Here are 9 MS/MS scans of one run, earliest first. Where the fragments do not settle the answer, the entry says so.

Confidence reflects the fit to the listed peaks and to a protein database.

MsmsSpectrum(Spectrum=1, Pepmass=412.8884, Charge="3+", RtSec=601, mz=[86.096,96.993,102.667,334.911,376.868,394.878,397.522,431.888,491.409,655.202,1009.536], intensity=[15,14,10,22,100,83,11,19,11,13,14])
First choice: EPM(ox)NLNFKVK selected as M+1
P(correct): 0.25
Other candidates: none of these - 0.75
Matched peaks: 1009.536 y8 | 86.096 immonium L/I

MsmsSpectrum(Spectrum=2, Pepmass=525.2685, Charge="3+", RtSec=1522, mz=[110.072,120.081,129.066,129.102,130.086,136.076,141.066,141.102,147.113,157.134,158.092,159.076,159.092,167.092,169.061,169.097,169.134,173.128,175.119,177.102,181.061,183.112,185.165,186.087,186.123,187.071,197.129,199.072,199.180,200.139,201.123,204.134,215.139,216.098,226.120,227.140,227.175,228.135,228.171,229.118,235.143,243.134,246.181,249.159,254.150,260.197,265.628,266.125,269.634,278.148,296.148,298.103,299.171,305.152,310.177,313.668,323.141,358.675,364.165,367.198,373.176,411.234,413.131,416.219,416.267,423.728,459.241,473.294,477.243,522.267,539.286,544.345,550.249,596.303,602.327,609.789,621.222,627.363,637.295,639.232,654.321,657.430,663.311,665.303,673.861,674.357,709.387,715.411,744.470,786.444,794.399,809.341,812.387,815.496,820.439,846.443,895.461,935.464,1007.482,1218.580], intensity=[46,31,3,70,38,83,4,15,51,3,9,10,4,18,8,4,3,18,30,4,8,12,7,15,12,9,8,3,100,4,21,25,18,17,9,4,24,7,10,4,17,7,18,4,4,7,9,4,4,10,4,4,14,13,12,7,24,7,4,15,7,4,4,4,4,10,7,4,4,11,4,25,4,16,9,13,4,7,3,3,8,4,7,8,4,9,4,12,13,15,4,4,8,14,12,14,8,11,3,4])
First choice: no reliable match

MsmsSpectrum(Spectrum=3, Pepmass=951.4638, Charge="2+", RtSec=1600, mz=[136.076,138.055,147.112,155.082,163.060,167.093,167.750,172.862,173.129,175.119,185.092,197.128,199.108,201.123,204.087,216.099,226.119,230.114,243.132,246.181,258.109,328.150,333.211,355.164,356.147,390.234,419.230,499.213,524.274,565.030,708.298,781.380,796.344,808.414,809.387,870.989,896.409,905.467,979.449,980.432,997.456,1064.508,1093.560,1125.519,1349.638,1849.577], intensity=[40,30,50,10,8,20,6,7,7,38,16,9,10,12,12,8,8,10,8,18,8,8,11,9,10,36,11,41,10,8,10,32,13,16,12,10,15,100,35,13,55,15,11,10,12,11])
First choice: LSLEGDH(cam)STPPSAYGSVK
P(correct): 0.40
Other candidates: (cam)-LSLEGDHSTPPSAYGSVK - 0.30; none of these - 0.30
The site of the modification is ambiguous.
Matched peaks for the first candidate: 147.112 y1 | 246.181 y2 | 333.211 y3 | 390.234 y4 | 808.414 y8 | 905.467 y9 | 1093.560 y11 | 201.123 b2 | 809.387 b7 | 896.409 b8 | 997.456 b9 | 1349.638 b13 | 979.449 b9-H2O | 173.129 a2 | 781.380 a7 | 185.092 int(PS) | 199.108 int(TP) | 243.132 int(LE) | 136.076 immonium Y

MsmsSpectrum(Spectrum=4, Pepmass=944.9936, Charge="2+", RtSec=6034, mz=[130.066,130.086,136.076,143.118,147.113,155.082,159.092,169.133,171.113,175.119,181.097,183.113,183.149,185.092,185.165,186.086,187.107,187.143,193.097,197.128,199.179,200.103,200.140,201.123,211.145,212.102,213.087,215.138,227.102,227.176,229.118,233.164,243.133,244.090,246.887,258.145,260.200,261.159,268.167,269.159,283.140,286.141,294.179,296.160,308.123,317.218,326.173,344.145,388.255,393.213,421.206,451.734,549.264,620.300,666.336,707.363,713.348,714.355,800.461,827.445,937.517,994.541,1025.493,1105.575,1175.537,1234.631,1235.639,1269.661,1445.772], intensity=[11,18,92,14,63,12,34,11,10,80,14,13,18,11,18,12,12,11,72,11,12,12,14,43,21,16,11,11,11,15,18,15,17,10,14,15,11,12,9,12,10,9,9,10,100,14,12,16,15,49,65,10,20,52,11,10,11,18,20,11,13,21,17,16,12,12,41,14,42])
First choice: IGDLQAFQGHGAGNLAGLK and a sodium ion in place of a proton (+21.982 Da), position not fixed by the fragments
P(correct): 0.90
Matched peaks: 147.113 y1 | 260.200 y2 | 317.218 y3 | 388.255 y4 | 800.461 y9 | 937.517 y10 | 994.541 y11 | 1269.661 y13 | 171.113 b2 | 308.123 b3 | 421.206 b4 | 549.264 b5 | 620.300 b6 | 130.086 y1-NH3 | 1105.575 y12-NH3 | 143.118 a2 | 393.213 a4 | 186.086 int(GAG)

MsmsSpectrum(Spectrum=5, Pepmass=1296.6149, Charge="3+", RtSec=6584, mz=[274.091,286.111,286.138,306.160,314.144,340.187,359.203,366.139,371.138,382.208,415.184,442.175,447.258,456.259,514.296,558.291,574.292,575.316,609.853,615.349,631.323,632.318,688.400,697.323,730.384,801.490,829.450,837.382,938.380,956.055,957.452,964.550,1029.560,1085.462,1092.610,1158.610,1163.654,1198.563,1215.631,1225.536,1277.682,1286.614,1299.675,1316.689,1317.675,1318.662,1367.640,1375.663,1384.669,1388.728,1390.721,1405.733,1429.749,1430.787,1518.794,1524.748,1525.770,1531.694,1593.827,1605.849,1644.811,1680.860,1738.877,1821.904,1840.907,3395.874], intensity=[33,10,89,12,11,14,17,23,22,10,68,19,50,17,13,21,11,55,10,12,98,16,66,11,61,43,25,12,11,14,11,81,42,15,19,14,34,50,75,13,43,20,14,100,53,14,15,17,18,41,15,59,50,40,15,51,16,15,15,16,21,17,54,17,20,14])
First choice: RLGEPEDC(cam)AGIVSFLC(cam)SEDASYITGETVVVGGGTPSR selected as M+2
P(correct): 0.90
Mods: carbamidomethylation on C8 and carbamidomethylation on C16
Explained intensity: 41%
Matched peaks: 359.203 y3 | 574.292 y6 | 631.323 y7 | 730.384 y8 | 829.450 y9 | 1029.560 y11 | 1158.610 y12 | 1215.631 y13 | 1316.689 y14 | 1429.749 y15 | 456.259 b4 | 1085.462 b10 | 1198.563 b11 | 1384.669 b13 | 1531.694 b14 | 1644.811 b15 | 1299.675 y14-NH3 | 1286.614 y25-NH3(2+) | 1367.640 b13-NH3 | 286.138 int(TPS) | 447.258 int(IVSF)

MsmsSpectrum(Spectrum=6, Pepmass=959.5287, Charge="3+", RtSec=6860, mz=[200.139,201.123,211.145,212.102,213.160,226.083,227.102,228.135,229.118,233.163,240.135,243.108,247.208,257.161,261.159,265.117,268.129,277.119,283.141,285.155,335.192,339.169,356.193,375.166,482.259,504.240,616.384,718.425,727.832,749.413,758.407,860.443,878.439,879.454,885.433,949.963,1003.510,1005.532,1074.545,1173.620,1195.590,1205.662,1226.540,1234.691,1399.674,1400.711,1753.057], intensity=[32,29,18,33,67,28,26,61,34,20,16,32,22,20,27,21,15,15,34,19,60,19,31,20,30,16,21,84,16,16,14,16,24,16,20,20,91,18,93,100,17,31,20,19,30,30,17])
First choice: LVQKFPLGSYTIQNIVAGSTYLFSTK selected as M+1
P(correct): 0.85
Other candidates: none of these - 0.15
Mods: none
Explained intensity: 40%
Matched peaks: 335.192 y3 | 482.259 y4 | 758.407 y6 | 1003.510 y9 | 1074.545 y10 | 1173.620 y11 | 213.160 b2 | 616.384 b5 | 1234.691 b11 | 228.135 int(VAG) | 356.193 int(IQN)

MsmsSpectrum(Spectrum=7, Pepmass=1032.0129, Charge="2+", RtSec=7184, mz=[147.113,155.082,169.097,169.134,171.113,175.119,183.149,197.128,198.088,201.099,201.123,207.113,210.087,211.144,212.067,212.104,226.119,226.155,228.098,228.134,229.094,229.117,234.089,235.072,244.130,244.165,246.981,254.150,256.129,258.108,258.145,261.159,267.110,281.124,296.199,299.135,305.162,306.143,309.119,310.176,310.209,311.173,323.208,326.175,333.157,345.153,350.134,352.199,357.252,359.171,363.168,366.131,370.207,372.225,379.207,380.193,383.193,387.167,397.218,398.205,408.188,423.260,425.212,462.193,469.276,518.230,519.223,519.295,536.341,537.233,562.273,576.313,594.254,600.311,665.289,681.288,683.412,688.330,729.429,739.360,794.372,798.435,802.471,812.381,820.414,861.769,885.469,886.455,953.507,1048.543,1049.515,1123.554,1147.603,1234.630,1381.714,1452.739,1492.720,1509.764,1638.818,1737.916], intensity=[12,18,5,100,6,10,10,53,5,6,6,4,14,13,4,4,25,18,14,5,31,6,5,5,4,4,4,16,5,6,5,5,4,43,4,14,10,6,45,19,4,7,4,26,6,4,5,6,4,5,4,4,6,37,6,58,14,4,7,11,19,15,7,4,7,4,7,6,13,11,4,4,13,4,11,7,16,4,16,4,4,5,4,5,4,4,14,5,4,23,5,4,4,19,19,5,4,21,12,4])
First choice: unidentified

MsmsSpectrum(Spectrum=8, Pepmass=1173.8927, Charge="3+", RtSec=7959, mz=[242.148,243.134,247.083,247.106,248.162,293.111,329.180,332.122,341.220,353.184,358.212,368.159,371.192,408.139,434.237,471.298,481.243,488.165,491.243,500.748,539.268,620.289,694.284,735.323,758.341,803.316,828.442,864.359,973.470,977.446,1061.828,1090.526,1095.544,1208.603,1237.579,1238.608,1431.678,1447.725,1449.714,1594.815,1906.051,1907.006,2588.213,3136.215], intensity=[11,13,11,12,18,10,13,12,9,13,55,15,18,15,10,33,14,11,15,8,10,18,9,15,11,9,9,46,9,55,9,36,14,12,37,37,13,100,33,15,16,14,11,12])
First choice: EIQWNSLGN(deam)GLAYEDFSFPIFLLEDENETK
P(correct): 0.45
Other candidates: EIQWNSLGNGLAYEDFSFPIFLLEDENETK selected as M+1 - 0.40
Deamidation and a 13C precursor both add about 1 Da.
Matched peaks for the first candidate: 248.162 y2 | 491.243 y4 | 620.289 y5 | 735.323 y6 | 368.159 y6(2+) | 864.359 y7 | 977.446 y8 | 1090.526 y9 | 1237.579 y10 | 1447.725 y12 | 1594.815 y13 | 243.134 b2 | 371.192 b3 | 758.341 b6 | 353.184 b3-H2O | 539.268 b4-H2O | 242.148 int(IQ) | 293.111 int(YE) | 358.212 int(FPI) | 408.139 int(YED) | 471.298 int(PIFL) | 488.165 int(EDEN)

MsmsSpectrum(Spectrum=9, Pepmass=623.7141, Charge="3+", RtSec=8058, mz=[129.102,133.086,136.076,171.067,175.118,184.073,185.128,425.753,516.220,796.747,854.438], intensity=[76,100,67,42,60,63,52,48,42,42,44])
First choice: unknown

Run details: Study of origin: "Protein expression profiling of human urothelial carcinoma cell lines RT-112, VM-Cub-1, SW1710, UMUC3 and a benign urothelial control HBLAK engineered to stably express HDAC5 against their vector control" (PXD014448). Sample: Homo sapiens. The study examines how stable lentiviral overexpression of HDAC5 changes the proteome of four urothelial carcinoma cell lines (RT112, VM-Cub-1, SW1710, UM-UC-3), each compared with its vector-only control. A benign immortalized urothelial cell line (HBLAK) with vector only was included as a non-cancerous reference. Sample conditions: strain: HBLAK; material: cultured cells; genotype: empty vector control; health: benign urothelial; medium: CnT-Prime epithelial culture medium. The proteins underwent trypsin digestion. These are HCD spectra acquired on Q Exactive.